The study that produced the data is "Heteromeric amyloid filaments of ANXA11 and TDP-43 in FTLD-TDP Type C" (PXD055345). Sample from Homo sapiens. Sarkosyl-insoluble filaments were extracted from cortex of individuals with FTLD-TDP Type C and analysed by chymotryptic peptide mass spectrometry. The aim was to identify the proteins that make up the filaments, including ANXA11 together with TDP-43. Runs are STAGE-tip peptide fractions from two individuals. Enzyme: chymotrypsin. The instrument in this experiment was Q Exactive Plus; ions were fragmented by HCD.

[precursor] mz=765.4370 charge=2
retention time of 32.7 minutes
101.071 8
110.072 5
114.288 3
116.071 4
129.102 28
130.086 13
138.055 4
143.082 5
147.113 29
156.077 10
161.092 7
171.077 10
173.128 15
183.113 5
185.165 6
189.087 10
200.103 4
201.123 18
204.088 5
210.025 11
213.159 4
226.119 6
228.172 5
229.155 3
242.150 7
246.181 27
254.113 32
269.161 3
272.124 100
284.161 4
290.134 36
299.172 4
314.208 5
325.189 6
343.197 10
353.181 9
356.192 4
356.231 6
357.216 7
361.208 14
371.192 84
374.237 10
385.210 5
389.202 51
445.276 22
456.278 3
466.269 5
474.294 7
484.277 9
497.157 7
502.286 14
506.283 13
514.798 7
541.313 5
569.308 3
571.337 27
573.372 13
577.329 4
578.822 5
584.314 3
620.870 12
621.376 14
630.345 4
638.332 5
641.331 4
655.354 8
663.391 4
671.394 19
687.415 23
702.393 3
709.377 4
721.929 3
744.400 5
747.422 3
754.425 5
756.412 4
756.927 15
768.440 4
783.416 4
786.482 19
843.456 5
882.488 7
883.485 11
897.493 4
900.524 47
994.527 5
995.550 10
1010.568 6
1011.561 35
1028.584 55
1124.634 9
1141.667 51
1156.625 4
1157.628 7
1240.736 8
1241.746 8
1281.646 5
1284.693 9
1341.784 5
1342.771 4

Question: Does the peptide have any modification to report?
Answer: No, nothing to report.

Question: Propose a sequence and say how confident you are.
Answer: STTVIQNVNKAQVK - 99%

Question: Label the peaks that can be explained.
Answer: 101.071 -> immonium Q, 129.102 -> y1-H2O, 130.086 -> y1-NH3, 147.113 -> y1, 161.092 -> a2, 171.077 -> b2-H2O, 173.128 -> internal TV-CO, 183.113 -> internal TV-H2O, 185.165 -> internal VI-CO, 189.087 -> b2, 200.103 -> internal AQ, 201.123 -> internal TV, 213.159 -> internal VI, 228.172 -> y2-H2O, 229.155 -> y2-NH3, 242.150 -> internal IQ, 246.181 -> y2, 272.124 -> b3-H2O, 290.134 -> b3, 299.172 -> internal AQV, 314.208 -> internal TVI, 356.192 -> internal IQN, 356.231 -> y3-H2O, 357.216 -> y3-NH3, 361.208 -> a4, 371.192 -> b4-H2O, 374.237 -> y3, 389.202 -> b4, 445.276 -> y4, 474.294 -> a5, 484.277 -> b5-H2O, 502.286 -> b5, 506.283 -> y9-NH3++, 514.798 -> y9++, 571.337 -> y10++, 573.372 -> y5, 578.822 -> b11++, 620.870 -> y11++, 621.376 -> y11++ 13C, 630.345 -> b6, 671.394 -> y12++, 687.415 -> y6, 756.927 -> p-NH3++, 786.482 -> y7, 843.456 -> b8, 900.524 -> y8, 1011.561 -> y9-NH3, 1028.584 -> y9, 1124.634 -> y10-NH3, 1141.667 -> y10, 1156.625 -> b11, 1240.736 -> y11, 1241.746 -> y11 13C, 1284.693 -> b12, 1341.784 -> y12

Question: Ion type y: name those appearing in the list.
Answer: y1, y2, y3, y4, y5, y6, y7, y8, y9, y10, y11 and y12.

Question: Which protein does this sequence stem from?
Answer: V-type proton ATPase subunit D (ATP6V1D, Q9Y5K8), residues 80 to 93.